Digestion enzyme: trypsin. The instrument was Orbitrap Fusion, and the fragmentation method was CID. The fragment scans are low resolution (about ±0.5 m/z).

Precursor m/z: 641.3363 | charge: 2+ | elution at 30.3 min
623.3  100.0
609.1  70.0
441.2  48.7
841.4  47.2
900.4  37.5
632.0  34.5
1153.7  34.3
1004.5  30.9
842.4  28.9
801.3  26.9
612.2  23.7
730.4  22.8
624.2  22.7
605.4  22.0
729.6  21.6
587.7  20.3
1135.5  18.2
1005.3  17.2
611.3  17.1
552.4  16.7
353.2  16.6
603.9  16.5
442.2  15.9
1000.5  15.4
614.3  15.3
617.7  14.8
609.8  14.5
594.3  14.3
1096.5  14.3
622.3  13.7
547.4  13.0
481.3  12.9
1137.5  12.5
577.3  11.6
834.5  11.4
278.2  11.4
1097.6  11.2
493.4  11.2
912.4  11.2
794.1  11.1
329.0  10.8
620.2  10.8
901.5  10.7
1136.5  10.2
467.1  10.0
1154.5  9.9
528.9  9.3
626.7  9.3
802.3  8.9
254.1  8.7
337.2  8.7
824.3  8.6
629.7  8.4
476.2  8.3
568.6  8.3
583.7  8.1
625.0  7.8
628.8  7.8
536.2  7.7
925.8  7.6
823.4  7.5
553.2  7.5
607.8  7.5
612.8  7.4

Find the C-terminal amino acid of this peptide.
K, lysine.

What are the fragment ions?
y2 at 278.2, y3 at 441.2, y6 at 730.4, y7 at 801.3, y8 at 900.4, y10 at 1096.5, y11 at 1153.7, y11++ at 577.3, b5 at 481.3, b6 at 552.4, b9 at 841.4, b10 at 1004.5, b11 at 1135.5, b7-NH3 at 622.3, b9-H2O at 823.4, b9-NH3 at 824.3, p-H2O++ at 632.0, y3 isotope at 442.2, y7 isotope at 802.3, b9 isotope at 842.4, y8 isotope at 901.5, b10 isotope at 1005.3, y10 isotope at 1097.6, b11 isotope at 1136.5

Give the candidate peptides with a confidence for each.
{"KGPVVASSDYMK": "secure, 99%"}